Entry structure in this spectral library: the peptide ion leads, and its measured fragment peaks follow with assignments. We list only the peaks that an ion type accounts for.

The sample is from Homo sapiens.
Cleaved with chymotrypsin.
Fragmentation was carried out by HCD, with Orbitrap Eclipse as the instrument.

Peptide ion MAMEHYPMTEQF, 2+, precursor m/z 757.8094
120.080 = 25 <immonium F>
136.075 = 19 <immonium Y>
166.085 = 23 <y1>
175.089 = 20 <a2>
203.084 = 15 <b2>
276.134 = 47 <y2-H2O>
277.118 = 35 <y2-NH3>
294.145 = 15 <y2>
572.234 = 16 <a5>
600.227 = 39 <b5>
735.297 = 30 <y6-NH3>
763.290 = 100 <b6>
991.385 = 25 <b8>
1074.423 = 16 <b9-H2O>
1221.469 = 19 <b10>
Confidence: 0.99

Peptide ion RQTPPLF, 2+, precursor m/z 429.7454
120.081 = 53 <immonium F>
166.086 = 42 <y1>
233.132 = 8 <b4-H2O^2+>
242.138 = 17 <b4^2+>
285.167 = 7 <b2>
358.221 = 7 <a3>
368.204 = 18 <b3-H2O>
386.215 = 100 <b3>
473.278 = 4 <y4>
483.272 = 4 <b4>
580.319 = 4 <b5>
665.410 = 57 <a6>
693.405 = 31 <b6>
Confidence: 0.95

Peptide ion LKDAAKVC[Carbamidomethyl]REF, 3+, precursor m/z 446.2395
120.080 = 21 <immonium F>
166.086 = 10 <y1>
226.118 = 8 <y3^2+>
411.203 = 6 <y6-NH3^2+>
419.715 = 22 <y6^2+>
451.232 = 9 <y3>
455.235 = 18 <y7^2+>
490.751 = 21 <y8^2+>
548.266 = 54 <y9^2+>
603.802 = 9 <y10-NH3^2+>
611.260 = 69 <y4>
612.309 = 42 <y10^2+>
710.328 = 100 <y5>
838.422 = 43 <y6>
909.460 = 25 <y7>
980.495 = 19 <y8>
1095.523 = 16 <y9>
Confidence: 0.99